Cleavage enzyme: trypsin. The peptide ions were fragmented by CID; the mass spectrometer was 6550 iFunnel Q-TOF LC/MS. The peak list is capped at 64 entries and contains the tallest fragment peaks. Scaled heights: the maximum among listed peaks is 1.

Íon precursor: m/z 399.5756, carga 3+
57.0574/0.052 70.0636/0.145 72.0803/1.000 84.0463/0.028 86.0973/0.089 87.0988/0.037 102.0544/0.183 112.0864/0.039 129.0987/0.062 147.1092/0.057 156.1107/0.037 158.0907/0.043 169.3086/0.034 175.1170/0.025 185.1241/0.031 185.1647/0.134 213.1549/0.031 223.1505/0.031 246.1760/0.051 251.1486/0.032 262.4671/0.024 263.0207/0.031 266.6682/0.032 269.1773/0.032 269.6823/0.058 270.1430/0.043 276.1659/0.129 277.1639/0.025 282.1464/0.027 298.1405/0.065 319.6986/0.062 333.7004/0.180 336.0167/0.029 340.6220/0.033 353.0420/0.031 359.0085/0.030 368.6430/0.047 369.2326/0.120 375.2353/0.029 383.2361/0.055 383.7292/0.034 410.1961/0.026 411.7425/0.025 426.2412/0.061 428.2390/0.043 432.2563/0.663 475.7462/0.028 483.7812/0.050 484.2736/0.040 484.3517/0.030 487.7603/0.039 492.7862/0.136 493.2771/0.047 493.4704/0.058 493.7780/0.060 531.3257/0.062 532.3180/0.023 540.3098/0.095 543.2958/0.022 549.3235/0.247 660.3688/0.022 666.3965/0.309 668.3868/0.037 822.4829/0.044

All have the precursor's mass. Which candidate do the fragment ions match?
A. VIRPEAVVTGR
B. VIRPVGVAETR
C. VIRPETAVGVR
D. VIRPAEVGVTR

D (VIRPAEVGVTR).

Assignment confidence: confident, 99%
Assignments: 70.06 = Imm-P, 72.08 = Imm-V, 86.10 = Imm-L/I, 102.05 = Imm-E, 112.09 = Imm-R-NH3, 158.09 = y1-NH3, 175.12 = y1, 185.16 = a2, 269.18 = b5^2+, 276.17 = y2, 298.14 = PAE internal, 333.70 = b6^2+, 375.24 = y3, 383.24 = b7^2+, 411.74 = b8^2+, 432.26 = y4, 483.78 = y9-H2O^2+, 484.27 = y9-NH3^2+, 492.79 = y9^2+, 531.33 = y5, 549.32 = y10^2+, 660.37 = y6, 666.40 = b6, 822.48 = b8